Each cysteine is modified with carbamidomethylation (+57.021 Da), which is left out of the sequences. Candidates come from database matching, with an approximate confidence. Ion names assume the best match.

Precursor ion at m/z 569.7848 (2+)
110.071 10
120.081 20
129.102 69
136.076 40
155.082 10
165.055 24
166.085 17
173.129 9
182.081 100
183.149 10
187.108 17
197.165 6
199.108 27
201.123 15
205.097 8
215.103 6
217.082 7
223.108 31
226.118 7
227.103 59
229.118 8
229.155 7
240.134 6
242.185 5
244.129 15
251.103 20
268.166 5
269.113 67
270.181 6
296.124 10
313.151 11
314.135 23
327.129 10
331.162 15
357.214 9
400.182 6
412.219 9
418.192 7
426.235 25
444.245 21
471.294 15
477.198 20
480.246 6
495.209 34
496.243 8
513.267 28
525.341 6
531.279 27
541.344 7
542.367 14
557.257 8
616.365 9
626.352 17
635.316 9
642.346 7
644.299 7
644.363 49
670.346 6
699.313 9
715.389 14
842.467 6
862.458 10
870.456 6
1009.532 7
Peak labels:
182.081: y1
269.113: y2
227.103: internal PE
644.363: b6
136.076: Imm-Y
495.209: y4
513.267: b5-H2O
199.108: internal PE-CO
531.279: b5
426.235: b4-H2O
314.135: b3-NH3
444.245: b4
477.198: y4-H2O
251.103: y2-H2O
626.352: b6-H2O
201.123: internal IS
244.129: internal DK
331.162: b3
313.151: b3-H2O
173.129: internal IS-CO
357.214: internal DKI
616.365: a6
217.082: internal ES
870.456: b8
842.467: a8
242.185: internal KI
Proposed sequence: SDKISLPESY
Confidence: 0.99
Lower-ranked matches: none found
Chemical formula: C50H79N11O19 | Theoretical neutral mass: 1137.5554 Da | Mass error: -0.3 ppm | Explained intensity: 60% | Protein: Uncharacterized protein Y92H12BR.3 (Y92H12BR.3, Q9BPN8) | Position in protein: 39-48 | Species: Caenorhabditis elegans | Precursor neutral mass: 1137.555 Da | Order taken from the database: S1-K3, P7-E8

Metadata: The origin of the sample is Caenorhabditis elegans. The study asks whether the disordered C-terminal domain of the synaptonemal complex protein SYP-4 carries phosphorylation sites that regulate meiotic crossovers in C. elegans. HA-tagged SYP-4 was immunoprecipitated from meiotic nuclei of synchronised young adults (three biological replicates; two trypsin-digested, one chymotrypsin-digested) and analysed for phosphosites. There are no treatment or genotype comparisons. Sample conditions: strain: syp-4::ha(ie29); gfp::cosa-1(meIs8); genotype: HA-tagged SYP-4, GFP-tagged COSA-1; material: meiotic nuclei from germline; time: young adult (48 hours after L1); medium: peptone-enriched nematode growth medium with E. coli OP50; treatment: bait: anti-HA antibody (SYP-4::HA); extract: anti-HA immunoprecipitation, in-gel digestion. Cleaved with chymotrypsin.